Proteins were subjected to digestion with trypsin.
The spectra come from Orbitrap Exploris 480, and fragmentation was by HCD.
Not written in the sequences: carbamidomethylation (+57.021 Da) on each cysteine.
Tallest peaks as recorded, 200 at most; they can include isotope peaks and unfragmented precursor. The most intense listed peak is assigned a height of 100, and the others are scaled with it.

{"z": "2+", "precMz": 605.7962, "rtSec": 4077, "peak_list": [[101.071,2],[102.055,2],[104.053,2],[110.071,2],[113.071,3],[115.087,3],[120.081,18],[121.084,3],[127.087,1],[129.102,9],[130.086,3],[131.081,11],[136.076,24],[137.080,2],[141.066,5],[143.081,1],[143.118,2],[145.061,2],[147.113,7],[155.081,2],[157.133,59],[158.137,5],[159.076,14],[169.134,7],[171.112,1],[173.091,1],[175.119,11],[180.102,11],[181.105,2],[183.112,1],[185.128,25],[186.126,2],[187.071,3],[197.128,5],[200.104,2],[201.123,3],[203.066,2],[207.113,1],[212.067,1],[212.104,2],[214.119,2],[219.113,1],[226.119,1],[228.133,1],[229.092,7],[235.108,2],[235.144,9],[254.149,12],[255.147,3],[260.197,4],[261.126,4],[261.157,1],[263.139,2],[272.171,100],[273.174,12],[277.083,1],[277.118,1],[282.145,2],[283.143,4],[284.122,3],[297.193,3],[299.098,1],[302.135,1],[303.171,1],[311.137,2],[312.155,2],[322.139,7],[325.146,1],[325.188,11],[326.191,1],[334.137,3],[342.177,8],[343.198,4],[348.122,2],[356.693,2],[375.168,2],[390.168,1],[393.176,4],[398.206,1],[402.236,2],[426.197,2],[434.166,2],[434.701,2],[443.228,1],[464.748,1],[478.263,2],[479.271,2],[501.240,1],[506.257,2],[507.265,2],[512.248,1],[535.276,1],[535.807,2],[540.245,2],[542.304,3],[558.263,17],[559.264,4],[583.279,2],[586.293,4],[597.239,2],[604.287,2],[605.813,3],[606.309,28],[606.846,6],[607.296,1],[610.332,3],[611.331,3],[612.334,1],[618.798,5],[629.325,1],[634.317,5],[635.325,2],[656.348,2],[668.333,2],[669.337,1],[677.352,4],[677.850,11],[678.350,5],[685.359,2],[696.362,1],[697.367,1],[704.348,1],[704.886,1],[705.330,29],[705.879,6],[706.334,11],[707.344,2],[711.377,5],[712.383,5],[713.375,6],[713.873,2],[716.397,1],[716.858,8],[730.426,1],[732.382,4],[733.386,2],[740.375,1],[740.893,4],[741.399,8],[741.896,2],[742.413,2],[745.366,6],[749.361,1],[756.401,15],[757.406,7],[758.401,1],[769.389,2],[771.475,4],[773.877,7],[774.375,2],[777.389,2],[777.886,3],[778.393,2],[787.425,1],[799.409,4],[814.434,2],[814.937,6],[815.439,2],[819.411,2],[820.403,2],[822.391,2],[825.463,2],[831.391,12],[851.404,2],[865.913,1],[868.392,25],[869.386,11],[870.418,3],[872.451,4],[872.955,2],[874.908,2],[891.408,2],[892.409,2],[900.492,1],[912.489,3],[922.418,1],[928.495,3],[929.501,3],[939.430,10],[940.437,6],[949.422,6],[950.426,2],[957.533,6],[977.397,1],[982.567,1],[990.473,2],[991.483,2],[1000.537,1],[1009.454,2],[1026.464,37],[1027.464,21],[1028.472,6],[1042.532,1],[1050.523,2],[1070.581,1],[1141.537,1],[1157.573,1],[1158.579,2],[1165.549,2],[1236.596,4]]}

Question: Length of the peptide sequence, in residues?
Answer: Residue count: 11.

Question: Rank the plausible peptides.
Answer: AISAYFGNDPR 99%

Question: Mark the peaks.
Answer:
mz,ion
120.081,imm. F
121.084,imm. F isotope
131.081,internal SA-28
136.076,imm. Y
137.080,imm. Y isotope
141.066,internal SA-18
157.133,a2
158.137,a2 isotope
159.076,internal SA
175.119,y1
183.112,internal IS-18
185.128,b2
201.123,internal IS
207.113,internal AY-28
235.108,internal AY
254.149,b3-18
255.147,y2-17
272.171,y2
273.174,y2 isotope
283.143,internal YF-28
311.137,internal YF
322.139,internal SAY
325.188,b4-18
326.191,b4-18 isotope
343.198,b4
434.166,internal FGND
434.701,y7^2
478.263,a5
501.240,y4
506.257,b5
558.263,y5
559.264,y5 isotope
705.330,y6
706.334,y6 isotope
868.392,y7
1026.464,y9
1027.464,y9 isotope
1028.472,y9 2nd isotope
Apparently also in the isolation window: IM[Oxidation]EAPVDNPVKENWR (3+, m/z 605.30): b2 261.126, b3 390.168, y4 604.287, y5 732.382, y7 928.495, y9 1157.573